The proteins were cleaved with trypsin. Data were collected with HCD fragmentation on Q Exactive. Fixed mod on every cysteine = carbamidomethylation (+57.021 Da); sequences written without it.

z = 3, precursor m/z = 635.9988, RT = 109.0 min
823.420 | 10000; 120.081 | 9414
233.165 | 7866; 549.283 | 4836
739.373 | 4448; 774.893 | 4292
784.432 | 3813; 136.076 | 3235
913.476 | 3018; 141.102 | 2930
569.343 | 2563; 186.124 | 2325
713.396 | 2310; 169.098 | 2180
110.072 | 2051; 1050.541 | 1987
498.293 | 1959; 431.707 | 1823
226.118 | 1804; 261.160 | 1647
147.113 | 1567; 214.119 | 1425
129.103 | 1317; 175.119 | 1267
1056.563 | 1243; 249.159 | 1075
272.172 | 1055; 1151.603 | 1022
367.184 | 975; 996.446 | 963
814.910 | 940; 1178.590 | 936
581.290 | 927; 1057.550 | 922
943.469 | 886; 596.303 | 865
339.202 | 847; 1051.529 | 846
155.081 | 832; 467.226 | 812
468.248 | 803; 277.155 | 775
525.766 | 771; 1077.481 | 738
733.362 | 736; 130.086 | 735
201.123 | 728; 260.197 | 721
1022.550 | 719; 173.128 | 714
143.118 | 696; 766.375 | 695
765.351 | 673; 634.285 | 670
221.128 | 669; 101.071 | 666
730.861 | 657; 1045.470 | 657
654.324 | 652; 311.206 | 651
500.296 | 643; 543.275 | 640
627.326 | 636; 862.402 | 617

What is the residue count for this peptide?
18 amino acid residues.

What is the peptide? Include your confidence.
  FIPAGLEQHEAGSPLSPR 0.99

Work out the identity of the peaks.
175.119 y1, 272.172 y2, 569.343 y5, 713.396 y7, 784.432 y8, 913.476 y9, 1050.541 y10, 525.766 y10++, 1178.590 y11, 654.324 y12++, 739.373 y14++, 774.893 y15++, 823.420 y16++, 549.283 y16+++, 261.160 b2, 581.290 y11-NH3++, 730.861 y14-NH3++, 766.375 y15-NH3++, 814.910 y16-NH3++, 233.165 a2, 141.102 internal-PA-CO, 169.098 internal-PA, 173.128 internal-LS-CO, 201.123 internal-LS, 226.118 internal-PAG, 339.202 internal-IPAG, 468.248 internal-PAGLE, 596.303 internal-PAGLEQ, 101.071 Q immonium, 110.072 H immonium, 120.081 F immonium